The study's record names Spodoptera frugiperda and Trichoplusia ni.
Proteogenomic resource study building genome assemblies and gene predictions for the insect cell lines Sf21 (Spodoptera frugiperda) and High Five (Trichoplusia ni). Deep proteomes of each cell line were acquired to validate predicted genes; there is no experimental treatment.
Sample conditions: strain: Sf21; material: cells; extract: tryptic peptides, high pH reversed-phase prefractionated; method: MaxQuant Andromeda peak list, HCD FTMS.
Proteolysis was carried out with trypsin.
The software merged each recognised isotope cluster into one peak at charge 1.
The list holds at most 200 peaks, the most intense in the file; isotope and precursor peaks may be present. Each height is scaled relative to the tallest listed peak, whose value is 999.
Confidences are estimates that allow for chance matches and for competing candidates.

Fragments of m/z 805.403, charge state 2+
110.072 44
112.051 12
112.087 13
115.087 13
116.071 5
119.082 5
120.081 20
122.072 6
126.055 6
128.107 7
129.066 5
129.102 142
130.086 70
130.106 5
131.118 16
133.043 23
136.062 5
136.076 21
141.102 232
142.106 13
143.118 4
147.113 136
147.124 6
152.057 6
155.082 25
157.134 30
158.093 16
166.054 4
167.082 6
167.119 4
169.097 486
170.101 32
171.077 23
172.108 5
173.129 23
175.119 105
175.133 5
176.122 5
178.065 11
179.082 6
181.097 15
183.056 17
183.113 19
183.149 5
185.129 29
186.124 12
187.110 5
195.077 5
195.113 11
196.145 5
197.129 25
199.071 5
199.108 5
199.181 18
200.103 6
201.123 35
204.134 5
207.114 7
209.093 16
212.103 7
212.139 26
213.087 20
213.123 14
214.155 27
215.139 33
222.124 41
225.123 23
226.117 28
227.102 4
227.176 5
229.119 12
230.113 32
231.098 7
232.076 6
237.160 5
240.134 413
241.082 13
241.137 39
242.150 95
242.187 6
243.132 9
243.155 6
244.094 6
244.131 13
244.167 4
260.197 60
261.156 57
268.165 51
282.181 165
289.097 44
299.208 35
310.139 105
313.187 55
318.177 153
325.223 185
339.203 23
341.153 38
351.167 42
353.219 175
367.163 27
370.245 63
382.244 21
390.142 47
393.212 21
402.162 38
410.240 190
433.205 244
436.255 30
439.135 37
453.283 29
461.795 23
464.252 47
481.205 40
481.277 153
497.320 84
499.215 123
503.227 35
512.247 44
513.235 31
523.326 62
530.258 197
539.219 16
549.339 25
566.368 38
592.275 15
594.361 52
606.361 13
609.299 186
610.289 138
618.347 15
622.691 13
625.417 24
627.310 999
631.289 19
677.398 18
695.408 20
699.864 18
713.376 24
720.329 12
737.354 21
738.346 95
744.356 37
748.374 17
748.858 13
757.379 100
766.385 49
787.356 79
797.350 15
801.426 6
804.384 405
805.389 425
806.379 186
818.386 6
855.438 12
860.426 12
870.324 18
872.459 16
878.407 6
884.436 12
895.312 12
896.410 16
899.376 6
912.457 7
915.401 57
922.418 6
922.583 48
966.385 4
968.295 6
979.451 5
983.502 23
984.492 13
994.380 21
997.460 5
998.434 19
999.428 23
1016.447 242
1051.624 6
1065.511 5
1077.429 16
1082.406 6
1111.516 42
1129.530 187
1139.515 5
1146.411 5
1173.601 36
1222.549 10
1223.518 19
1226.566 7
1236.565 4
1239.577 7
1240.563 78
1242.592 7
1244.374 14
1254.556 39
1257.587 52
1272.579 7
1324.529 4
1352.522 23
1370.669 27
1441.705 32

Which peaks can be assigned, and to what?
147.113 is y(1) | 261.156 is y(2) | 318.177 is y(3) | 433.205 is y(4) | 530.258 is y(5) | 627.310 is y(6) | 915.401 is y(8) | 1016.447 is y(9) | 1129.530 is y(10) | 1257.587 is y(11) | 1370.669 is y(12) | 1441.705 is y(13) | 169.097 is b(2) | 240.134 is b(3) | 353.219 is b(4) | 481.277 is b(5) | 594.361 is b(6) | 695.408 is b(7) | 855.438 is b(8) | 983.502 is b(9) | 129.102 is y(1)-H2O | 130.086 is y(1)-NH3 | 244.131 is y(2)-NH3 | 513.235 is y(5)-NH3 | 610.289 is y(6)-NH3 | 738.346 is y(7)-NH3 | 998.434 is y(9)-H2O | 999.428 is y(9)-NH3 | 1111.516 is y(10)-H2O | 1239.577 is y(11)-H2O | 1240.563 is y(11)-NH3 | 222.124 is b(3)-H2O | 464.252 is b(5)-NH3 | 677.398 is b(7)-H2O | 141.102 is a(2) | 212.139 is a(3) | 325.223 is a(4) | 453.283 is a(5) | 566.368 is a(6) | 157.134 is internal AL-CO | 167.119 is internal PP-CO | 185.129 is internal AL | 195.113 is internal PP | 197.129 is internal IT-H2O | 213.087 is internal PN(+0.98) | 214.155 is internal LQ-CO | 215.139 is internal IT | 226.117 is internal QP | 242.150 is internal LQ | 282.181 is internal PAL | 289.097 is internal C(+57.02)Q | 310.139 is internal PPN(+0.98) | 313.187 is internal ALQ | 367.163 is internal PPN(+0.98)G | 390.142 is internal TC(+57.02)Q | 410.240 is internal PALQ | 481.205 is internal PPN(+0.98)GN | 503.227 is internal QITC(+57.02) | 523.326 is internal PALQI | 133.043 is immonium C(cam) | 130.106 is y(1)-H2O isotope | 142.106 is a(2) isotope | 170.101 is b(2) isotope | 241.137 is b(3) isotope | 243.155 is internal LQ isotope

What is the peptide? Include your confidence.
1. APALQITC(+57.02)QPPN(+0.98)GNK, 99%

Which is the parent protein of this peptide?
Prolactin regulatory element-binding protein (LOC118273438, A0A2H1VXU2, Spodoptera frugiperda), residues 241 to 255.